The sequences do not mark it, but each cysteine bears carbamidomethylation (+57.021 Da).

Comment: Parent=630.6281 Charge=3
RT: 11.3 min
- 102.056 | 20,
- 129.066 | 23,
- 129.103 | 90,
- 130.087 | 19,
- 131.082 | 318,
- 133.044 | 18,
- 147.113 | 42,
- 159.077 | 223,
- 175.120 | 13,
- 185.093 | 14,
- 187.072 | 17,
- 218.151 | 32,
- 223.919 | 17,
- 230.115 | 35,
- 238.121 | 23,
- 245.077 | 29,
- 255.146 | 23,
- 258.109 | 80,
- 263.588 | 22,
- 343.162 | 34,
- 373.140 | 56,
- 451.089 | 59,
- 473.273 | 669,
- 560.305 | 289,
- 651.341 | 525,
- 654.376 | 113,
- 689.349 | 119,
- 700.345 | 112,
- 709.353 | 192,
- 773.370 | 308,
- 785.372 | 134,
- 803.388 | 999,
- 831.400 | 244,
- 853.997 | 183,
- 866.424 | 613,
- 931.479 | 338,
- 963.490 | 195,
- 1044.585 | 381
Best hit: SAADEDGAELKNESPGTAK (confidence 99%)
PTMs: none; Stretches of unproven order: S1-A2, E5-D6, G7-L10, P15-T17
Annotation:
803.39,y8
473.27,y5
651.34,y13++
931.48,y9
131.08,a2
773.37,y15++
560.31,y6
159.08,b2
689.35,y7
700.35,y14-NH3++
129.10,y1-H2O
258.11,int. AAD
373.14,int. EDGA
147.11,y1
230.12,b3
343.16,int. SPGT
218.15,y2
245.08,int. DE
129.07,int. GA
102.06,E immonium
130.09,y1-NH3
187.07,int. AD
185.09,int. SP

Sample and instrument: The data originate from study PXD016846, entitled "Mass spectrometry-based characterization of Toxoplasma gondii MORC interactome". The study's record names Toxoplasma gondii RH and Toxoplasma gondii PRU. The peptides come from proteins digested with trypsin.